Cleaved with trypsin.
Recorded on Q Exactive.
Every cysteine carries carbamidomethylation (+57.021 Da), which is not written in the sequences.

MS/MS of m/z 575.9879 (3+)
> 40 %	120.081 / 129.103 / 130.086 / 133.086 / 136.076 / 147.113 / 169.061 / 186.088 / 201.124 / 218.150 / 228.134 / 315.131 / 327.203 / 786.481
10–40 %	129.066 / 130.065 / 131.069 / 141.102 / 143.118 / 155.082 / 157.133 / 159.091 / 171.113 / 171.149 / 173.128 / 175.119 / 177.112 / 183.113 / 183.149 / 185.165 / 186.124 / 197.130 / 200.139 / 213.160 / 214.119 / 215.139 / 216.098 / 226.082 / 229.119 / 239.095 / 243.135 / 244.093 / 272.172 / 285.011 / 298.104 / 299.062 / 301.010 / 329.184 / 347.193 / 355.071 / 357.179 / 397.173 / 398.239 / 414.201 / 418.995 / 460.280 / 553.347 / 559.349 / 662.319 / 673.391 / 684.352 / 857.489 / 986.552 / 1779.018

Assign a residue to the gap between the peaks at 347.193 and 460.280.
Peak-to-peak difference 113.087; matches leucine or isoleucine (L/I), residue mass 113.084.

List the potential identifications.
GQEVVLNEALNVIEAK - 0.99

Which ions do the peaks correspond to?
129.103 = y1-H2O; 130.086 = y1-NH3; 147.113 = y1; 169.061 = b2-NH3; 186.088 = b2; 200.139 = y2-H2O; 201.124 = y2-NH3; 218.150 = y2; 298.104 = b3-NH3; 315.131 = b3; 327.203 = int. VLN; 329.184 = y3-H2O; 347.193 = y3; 357.179 = int. QEV; 397.173 = b4-NH3; 398.239 = int. ALNV; 414.201 = b4; 460.280 = y4; 559.349 = y5; 673.391 = y6; 786.481 = y7; 986.552 = y9

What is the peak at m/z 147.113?
Ion y1 is the peak at m/z 147.113: the last residue (K), charge 1+.

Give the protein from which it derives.
Proteasome-associated ATPase (arc, A0A0K2GG68), residues 142 to 157.

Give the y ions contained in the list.
y1, y2, y3, y4, y5, y6, y7 and y9.

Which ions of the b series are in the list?
b2, b3 and b4.